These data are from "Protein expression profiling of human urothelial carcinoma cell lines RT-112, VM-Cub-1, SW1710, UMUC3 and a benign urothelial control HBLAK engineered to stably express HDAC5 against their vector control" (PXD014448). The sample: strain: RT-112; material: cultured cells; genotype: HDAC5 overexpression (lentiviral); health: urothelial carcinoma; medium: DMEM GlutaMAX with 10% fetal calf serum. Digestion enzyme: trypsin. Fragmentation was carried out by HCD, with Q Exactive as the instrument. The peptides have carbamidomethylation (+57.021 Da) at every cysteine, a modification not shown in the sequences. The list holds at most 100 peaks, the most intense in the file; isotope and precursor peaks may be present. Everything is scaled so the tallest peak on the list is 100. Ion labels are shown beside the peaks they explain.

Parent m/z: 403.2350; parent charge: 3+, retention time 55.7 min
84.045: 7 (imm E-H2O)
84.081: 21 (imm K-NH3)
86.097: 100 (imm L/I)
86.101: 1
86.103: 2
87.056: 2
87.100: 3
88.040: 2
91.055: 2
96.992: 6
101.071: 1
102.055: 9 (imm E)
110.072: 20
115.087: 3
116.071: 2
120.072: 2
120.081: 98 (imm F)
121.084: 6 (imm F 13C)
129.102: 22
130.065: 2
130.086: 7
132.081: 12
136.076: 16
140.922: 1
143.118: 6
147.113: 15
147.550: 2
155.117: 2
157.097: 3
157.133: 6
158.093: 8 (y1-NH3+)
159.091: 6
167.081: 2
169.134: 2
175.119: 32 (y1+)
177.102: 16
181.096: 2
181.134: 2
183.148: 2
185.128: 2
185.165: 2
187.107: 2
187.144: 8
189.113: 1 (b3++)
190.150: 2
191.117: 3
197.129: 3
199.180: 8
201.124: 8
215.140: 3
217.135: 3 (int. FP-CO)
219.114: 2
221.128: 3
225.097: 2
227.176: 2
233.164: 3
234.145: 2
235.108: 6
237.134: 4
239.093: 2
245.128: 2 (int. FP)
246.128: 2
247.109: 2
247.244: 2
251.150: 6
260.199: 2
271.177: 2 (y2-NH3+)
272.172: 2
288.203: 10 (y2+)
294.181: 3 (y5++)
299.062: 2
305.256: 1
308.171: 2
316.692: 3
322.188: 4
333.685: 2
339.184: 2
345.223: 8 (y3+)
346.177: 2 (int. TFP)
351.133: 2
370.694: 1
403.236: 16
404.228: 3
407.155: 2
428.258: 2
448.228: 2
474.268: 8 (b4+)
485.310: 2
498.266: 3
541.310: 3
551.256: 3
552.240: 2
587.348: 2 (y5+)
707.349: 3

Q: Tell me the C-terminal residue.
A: Arginine, R.

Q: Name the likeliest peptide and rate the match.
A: KTFPFLEGLR (near certain)